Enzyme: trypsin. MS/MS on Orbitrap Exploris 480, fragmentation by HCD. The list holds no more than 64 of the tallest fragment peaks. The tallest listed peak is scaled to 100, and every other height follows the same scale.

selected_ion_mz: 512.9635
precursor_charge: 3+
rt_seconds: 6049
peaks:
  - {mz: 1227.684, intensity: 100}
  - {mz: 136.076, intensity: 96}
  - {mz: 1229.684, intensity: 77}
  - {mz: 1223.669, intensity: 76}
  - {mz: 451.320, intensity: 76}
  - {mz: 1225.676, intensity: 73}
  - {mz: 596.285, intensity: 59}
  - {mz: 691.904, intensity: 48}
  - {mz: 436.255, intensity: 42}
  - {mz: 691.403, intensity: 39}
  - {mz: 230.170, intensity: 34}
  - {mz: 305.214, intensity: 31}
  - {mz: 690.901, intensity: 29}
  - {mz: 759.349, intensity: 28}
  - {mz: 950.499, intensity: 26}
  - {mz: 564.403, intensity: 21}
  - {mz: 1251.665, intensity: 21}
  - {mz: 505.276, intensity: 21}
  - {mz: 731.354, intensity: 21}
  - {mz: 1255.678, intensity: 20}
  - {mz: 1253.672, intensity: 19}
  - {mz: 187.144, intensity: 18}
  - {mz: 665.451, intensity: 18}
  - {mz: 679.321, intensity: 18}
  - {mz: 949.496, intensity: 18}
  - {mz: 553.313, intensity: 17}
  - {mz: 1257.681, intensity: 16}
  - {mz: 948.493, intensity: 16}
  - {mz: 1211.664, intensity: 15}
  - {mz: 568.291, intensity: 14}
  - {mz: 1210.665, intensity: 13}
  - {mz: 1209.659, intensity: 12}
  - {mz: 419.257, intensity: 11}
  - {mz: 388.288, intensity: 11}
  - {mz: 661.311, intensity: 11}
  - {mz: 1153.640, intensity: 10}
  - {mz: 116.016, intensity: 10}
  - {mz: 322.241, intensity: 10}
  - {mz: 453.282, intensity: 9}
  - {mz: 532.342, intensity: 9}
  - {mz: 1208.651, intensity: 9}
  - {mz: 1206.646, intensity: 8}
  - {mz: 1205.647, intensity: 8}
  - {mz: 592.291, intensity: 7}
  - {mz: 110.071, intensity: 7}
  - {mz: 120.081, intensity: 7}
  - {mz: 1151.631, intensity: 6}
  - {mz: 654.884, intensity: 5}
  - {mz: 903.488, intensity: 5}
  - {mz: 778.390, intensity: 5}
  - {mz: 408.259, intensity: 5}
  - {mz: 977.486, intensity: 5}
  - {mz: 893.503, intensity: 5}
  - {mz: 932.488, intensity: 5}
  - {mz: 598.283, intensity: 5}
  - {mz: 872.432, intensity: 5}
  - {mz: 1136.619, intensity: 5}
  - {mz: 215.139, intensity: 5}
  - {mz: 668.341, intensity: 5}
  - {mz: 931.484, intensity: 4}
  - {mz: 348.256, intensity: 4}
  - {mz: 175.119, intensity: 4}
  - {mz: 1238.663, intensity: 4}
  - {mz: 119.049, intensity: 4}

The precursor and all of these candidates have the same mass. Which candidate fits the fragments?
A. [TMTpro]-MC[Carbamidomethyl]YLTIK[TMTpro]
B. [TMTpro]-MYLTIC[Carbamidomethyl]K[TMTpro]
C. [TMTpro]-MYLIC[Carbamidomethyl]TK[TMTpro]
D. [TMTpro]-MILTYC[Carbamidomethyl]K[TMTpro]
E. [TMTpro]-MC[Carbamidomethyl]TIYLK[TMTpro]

A, peptide [TMTpro]-MC[Carbamidomethyl]YLTIK[TMTpro].

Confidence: almost certain, 99%
Marked peaks:
* 451.320 = y1
* 564.403 = y2
* 665.451 = y3
* 436.255 = b1
* 596.285 = b2
* 759.349 = b3
* 872.432 = b4
* 408.259 = a1
* 568.291 = a2
* 731.354 = a3
* 136.076 = immonium Y
* 305.214 = intact tag